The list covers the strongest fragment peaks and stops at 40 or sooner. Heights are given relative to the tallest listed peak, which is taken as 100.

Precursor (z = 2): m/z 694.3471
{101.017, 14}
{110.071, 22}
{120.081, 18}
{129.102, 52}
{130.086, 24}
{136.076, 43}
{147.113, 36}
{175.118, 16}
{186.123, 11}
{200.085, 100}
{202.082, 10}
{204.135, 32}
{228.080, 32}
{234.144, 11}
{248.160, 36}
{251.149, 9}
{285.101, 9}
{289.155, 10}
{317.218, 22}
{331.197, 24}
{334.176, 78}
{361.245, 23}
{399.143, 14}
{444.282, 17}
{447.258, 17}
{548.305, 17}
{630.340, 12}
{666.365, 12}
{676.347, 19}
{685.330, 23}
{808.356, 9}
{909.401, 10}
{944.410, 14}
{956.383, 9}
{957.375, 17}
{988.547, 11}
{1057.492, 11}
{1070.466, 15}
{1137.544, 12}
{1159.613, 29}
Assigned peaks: 110.071: Imm-H, 120.081: Imm-F, 129.102: y1-H2O, 130.086: y1-NH3, 147.113: y1, 234.144: y2, 331.197: y3, 444.282: y4, 630.340: y6, 944.410: b9, 1057.492: b10
ID: ESSFGHIADLPSK - probable, 85%
Elemental formula: C61H94N16O21
Calculated monoisotopic mass: 1386.6779 Da
Backbone bonds with an ion: 5 of 12
Neutral mass: 1386.680 Da
Residues whose order the peaks leave open: E1-I7, A8-D9

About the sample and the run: Taxonomy: Maribacter sp. MAR_2009_72. Sample conditions: strain: MAR_2009_72 (DSM 29384); material: cells; medium: HaHa_100V with 0.3 g/L casamino acids; treatment: galactose; dose: 2 g/L; time: harvest at OD600 0.25. Proteolytic enzyme: trypsin. Fragment spectra were generated by HCD and measured on Q Exactive HF.